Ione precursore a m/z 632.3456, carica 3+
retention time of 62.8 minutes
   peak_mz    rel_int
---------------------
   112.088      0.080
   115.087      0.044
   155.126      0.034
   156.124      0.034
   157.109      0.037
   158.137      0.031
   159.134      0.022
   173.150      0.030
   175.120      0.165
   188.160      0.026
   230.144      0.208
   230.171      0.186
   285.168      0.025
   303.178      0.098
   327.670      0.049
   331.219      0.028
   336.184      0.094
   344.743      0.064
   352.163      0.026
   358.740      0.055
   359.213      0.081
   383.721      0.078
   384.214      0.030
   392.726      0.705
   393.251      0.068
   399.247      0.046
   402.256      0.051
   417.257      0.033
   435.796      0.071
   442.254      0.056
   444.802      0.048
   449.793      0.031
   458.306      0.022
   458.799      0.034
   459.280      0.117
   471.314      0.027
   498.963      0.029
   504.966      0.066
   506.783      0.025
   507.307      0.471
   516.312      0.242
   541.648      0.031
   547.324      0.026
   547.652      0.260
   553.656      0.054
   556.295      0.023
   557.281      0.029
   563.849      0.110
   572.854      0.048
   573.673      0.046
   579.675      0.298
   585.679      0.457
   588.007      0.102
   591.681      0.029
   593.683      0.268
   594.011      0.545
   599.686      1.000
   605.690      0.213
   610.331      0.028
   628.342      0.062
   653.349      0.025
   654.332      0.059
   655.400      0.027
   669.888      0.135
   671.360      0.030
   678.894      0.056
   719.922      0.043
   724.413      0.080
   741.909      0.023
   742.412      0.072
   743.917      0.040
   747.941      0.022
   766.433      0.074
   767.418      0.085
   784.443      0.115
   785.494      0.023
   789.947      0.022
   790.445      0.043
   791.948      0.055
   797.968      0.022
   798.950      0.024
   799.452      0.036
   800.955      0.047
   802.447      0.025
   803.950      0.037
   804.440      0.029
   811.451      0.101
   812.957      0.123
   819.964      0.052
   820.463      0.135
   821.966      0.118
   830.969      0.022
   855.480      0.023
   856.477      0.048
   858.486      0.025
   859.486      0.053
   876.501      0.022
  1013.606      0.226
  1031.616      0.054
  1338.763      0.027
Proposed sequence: [TMT6plex]-EK[TMT6plex]S[Phospho]LDLPDRQR
Certainty: 0.99
Alternative assignments: none close
Modified residues: a TMT 6/10/11-plex tag on the N-terminus, a TMT 6/10/11-plex tag on K2 and phosphorylation on S3
Molecular formula: C72[13C]8H138N21[15N]2O27P
Calculated monoisotopic mass: 1894.0079 Da
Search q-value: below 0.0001
Neutral mass: 1894.015 Da
Fragment matches:
- immonium R-NH3, 112.088
- y1-H2O+, 157.109
- y1+, 175.120
- y3++, 230.144
- tag ion, 230.171
- y2-H2O+, 285.168
- y2+, 303.178
- y5-NH3++, 327.670
- a1+, 331.219
- y5++, 336.184
- b2++, 358.740
- b1+, 359.213
- y6-H2O++, 383.721
- y6-NH3++, 384.214
- y6++, 392.726
- b3-H3PO4++, 393.251
- y3-NH3+, 442.254
- b4-H3PO4++, 449.793
- y3+, 459.280
- y8++, 506.783
- b5-H3PO4++, 507.307
- b5++, 556.295
- y4-NH3+, 557.281
- b6-H3PO4++, 563.849
- parent-H3PO4+++, 599.686
- y5-H2O+, 653.349
- y5-NH3+, 654.332
- b8-H3PO4++, 669.888
- y5+, 671.360
- y10-H3PO4++, 719.922
- b9-H3PO4++, 747.941
- y6-H2O+, 766.433
- y6-NH3+, 767.418
- y6+, 784.443
- b3-H3PO4+, 785.494
- a3+, 855.480
- b5-H3PO4+, 1013.606
- b8-H3PO4+, 1338.763

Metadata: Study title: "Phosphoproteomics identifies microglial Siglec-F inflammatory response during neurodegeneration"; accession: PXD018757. Species: Mus musculus. The proteins were cleaved with trypsin. These are HCD spectra.